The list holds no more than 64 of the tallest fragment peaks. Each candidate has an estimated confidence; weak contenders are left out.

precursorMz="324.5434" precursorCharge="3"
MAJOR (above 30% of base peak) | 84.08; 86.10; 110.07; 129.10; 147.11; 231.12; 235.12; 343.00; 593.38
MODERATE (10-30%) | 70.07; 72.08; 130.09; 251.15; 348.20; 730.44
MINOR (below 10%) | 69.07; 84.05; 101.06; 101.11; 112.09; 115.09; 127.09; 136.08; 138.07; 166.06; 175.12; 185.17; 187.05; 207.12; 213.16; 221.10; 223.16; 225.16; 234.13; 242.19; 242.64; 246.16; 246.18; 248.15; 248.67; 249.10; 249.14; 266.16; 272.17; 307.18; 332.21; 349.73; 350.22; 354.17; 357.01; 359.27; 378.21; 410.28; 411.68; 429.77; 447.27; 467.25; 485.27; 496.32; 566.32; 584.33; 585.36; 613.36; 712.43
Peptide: LKHPHIVK [high, 99%]
Mods: none; Precursor mass error: +0.8 ppm; Explained intensity: 74%; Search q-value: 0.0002; Source protein: calcium/calmodulin-dependent protein kinase (SMACR_04619, A0A8S9A796); Organism: Sordaria macrospora; Residues the ladder does not order: none
Annotation: 70.07 imm. P, 72.08 imm. V, 84.08 imm. K-NH3, 86.10 imm. L/I, 101.11 imm. K, 110.07 imm. H, 129.10 y1-H2O, 130.09 y1-NH3, 147.11 y1, 185.17 internal IV-CO, 207.12 internal HP-CO, 213.16 internal IV, 223.16 internal HI-CO, 225.16 b2-NH3, 235.12 internal HP, 242.19 b2, 246.18 y2, 248.67 y4^2, 251.15 internal HI, 266.16 internal KH, 307.18 b5^2, 348.20 internal PHI, 359.27 y3, 429.77 y7^2, 447.27 internal PHIV, 485.27 internal HPHI, 496.32 y4, 585.36 a5, 593.38 y5, 613.36 b5, 730.44 y6

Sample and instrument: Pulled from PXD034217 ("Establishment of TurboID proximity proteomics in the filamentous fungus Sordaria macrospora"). Organism of origin: Sordaria macrospora. Sample conditions: material: mycelium; medium: Sordaria Westergaard's medium with 50 nM biotin and 40 mg/L arginine; time: 4 days growth; treatment: biotin boost 10 µM, 30 min; extract: biotin affinity purification (Strep-Tactin). The peptides come from proteins digested with trypsin. These spectra were measured on Q Exactive HF. Fragment m/z values are singly charged equivalents where a charge could be assigned, and as recorded otherwise.